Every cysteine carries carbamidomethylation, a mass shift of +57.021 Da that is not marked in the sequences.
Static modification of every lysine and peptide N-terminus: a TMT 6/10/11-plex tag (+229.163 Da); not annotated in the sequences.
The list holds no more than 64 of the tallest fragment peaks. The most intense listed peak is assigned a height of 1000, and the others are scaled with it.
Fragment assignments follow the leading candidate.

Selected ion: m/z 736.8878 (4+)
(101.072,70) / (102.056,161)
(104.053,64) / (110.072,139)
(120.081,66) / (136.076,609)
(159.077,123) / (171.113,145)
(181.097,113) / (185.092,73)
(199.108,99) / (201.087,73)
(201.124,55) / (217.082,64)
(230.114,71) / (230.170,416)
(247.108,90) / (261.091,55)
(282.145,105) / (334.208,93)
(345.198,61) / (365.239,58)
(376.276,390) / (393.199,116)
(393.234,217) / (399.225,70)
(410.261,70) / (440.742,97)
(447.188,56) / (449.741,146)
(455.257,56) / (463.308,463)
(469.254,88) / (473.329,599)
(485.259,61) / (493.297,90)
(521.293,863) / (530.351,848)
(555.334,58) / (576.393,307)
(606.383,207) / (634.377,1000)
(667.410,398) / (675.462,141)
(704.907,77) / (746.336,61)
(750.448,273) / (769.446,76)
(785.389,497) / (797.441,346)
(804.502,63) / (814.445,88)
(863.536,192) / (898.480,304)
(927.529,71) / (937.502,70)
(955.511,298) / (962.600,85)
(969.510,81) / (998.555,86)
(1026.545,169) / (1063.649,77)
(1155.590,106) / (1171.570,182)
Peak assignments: 634.377 -> b(3) | 521.293 -> b(2) | 530.351 -> y(3) | 136.076 -> imm. Y | 473.329 -> y(2) | 230.170 -> whole tag | 667.410 -> y(4) | 376.276 -> y(1) | 797.441 -> b(4) | 898.480 -> b(5) | 955.511 -> b(6) | 750.448 -> y(5)-CH4SO | 393.234 -> b(1) | 606.383 -> a(3) | 863.536 -> y(6)-CH4SO | 1026.545 -> b(7) | 102.056 -> imm. E | 171.113 -> internal PT-CO | 110.072 -> imm. H | 159.077 -> internal TG | 181.097 -> internal PT-H2O | 1155.590 -> b(8) | 199.108 -> internal PT | 334.208 -> y(4)++ | 493.297 -> a(2) | 814.445 -> y(5) | 998.555 -> a(7) | 962.600 -> y(7)-CH4SO | 1063.649 -> y(8)-CH4SO | 769.446 -> a(4) | 201.087 -> internal AE | 230.114 -> internal TGA | 927.529 -> y(6) | 937.502 -> b(6)-H2O | 101.072 -> imm. Q | 120.081 -> imm. F | 104.053 -> imm. M | 217.082 -> internal SE | 365.239 -> a(1) | 201.124 -> internal TV
Peptide call: YQLYTGAEPTTSEFTVLM[Oxidation]HGPK [secure]
PTMs: oxidation on M18; Formula: C128[13C]8H208N28[15N]2O40S; Precursor mass error: +4.3 ppm; Backbone bonds with an ion: 14 of 21; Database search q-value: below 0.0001; Protein's organism: Mus musculus; Order taken from the database: P9-V16

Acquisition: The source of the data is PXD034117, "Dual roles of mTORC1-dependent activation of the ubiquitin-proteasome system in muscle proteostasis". The analysed material came from Mus musculus. Sample conditions: material: skeletal muscle. Proteins were cut into peptides with trypsin. Mass spectrometer used: Q Exactive HF.